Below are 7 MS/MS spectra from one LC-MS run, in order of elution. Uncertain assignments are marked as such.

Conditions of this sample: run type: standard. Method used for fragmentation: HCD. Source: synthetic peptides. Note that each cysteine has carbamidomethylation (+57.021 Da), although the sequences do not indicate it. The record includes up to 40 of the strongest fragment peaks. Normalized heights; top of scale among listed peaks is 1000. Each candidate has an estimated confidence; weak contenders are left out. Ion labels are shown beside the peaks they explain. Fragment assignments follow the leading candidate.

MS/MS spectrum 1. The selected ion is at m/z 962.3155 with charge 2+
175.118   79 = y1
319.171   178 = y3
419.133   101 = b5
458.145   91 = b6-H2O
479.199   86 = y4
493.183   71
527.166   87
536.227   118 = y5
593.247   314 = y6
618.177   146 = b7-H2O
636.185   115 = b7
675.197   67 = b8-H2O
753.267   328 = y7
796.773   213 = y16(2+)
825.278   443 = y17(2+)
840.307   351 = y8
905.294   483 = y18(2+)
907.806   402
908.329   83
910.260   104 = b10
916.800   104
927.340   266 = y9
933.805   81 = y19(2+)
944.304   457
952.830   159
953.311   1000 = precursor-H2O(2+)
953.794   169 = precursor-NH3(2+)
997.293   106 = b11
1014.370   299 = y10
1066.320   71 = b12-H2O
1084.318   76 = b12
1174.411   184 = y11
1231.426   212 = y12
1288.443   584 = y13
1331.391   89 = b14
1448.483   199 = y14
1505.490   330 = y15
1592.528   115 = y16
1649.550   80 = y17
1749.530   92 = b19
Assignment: GGCGSGCGGCSSSCGGCGSR (confidence 0.99)

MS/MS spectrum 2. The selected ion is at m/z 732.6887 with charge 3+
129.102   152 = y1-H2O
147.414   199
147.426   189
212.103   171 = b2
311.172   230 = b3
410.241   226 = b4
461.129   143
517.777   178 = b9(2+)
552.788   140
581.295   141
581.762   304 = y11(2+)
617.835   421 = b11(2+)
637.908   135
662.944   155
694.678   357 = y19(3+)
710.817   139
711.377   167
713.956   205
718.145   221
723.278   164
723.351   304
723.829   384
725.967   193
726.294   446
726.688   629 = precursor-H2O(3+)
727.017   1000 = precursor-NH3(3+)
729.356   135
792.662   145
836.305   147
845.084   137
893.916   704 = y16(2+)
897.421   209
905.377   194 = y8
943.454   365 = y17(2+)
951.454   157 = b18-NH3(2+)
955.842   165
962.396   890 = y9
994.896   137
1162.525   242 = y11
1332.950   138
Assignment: NPVVHKEMVSLGDSNSHSMK (confidence 0.90)

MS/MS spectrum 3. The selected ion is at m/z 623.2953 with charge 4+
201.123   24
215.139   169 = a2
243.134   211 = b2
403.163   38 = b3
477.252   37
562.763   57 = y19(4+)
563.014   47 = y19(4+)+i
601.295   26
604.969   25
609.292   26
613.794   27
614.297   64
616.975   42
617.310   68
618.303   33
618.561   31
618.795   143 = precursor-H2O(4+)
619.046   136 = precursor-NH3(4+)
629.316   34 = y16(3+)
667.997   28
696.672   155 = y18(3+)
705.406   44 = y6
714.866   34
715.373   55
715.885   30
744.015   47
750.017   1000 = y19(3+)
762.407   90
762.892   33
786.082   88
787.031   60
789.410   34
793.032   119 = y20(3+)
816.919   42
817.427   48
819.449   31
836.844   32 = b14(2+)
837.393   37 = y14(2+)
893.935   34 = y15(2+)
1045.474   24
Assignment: LECSDVIMDHCSPQLTGLRMK (confidence 0.90)

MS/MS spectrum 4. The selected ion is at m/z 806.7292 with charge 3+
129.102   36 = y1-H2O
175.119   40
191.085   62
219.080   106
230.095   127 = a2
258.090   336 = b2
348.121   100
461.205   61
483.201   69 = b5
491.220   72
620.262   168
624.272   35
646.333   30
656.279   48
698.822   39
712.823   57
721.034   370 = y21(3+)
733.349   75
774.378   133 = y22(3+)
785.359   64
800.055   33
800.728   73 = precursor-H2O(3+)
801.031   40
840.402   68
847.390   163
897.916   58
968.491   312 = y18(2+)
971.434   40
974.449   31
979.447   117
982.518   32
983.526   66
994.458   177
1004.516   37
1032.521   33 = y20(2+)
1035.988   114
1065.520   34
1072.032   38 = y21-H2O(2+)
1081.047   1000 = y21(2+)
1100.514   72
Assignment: PCPGAPCCSLVATGSRVPFSGLK (confidence 0.60)

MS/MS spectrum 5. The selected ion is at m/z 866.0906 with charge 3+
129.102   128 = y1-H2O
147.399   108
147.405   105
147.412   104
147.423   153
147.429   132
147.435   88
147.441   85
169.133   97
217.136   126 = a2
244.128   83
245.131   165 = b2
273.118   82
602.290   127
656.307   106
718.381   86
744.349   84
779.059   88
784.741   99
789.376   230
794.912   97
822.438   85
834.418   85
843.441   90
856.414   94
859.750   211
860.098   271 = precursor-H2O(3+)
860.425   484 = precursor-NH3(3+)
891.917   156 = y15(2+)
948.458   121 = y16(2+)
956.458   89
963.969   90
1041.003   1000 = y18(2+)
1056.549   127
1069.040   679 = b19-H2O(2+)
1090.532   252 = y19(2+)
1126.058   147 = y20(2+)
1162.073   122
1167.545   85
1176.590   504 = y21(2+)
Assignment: LMTAVGQILEENMSLCHARHASK (confidence 0.90)

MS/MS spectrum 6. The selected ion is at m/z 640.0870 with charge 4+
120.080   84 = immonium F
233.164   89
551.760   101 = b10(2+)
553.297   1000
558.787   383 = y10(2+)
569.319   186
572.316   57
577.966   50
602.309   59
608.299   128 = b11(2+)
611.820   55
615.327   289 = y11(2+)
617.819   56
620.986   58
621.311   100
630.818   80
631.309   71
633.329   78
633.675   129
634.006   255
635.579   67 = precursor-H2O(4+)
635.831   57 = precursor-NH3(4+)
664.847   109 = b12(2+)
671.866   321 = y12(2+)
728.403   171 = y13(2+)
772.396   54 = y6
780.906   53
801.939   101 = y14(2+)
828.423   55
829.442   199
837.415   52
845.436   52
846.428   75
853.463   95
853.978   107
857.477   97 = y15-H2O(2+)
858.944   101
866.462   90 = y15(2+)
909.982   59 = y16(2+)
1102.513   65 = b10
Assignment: INHTSSVSEFILLGLSSRPEDQK (confidence 0.90)

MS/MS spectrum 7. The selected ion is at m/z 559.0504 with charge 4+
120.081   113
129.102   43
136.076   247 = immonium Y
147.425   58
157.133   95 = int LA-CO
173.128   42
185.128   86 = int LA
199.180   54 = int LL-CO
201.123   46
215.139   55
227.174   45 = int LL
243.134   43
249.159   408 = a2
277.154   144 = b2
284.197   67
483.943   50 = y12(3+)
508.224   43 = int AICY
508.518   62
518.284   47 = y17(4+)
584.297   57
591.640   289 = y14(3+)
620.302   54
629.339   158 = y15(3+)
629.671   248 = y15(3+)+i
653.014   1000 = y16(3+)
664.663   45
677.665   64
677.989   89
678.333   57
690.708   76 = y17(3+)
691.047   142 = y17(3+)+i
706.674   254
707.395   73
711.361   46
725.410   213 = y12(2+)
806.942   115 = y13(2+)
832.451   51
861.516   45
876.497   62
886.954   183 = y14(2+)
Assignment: YLAICYPLHYPLLMGPRR (confidence 0.90)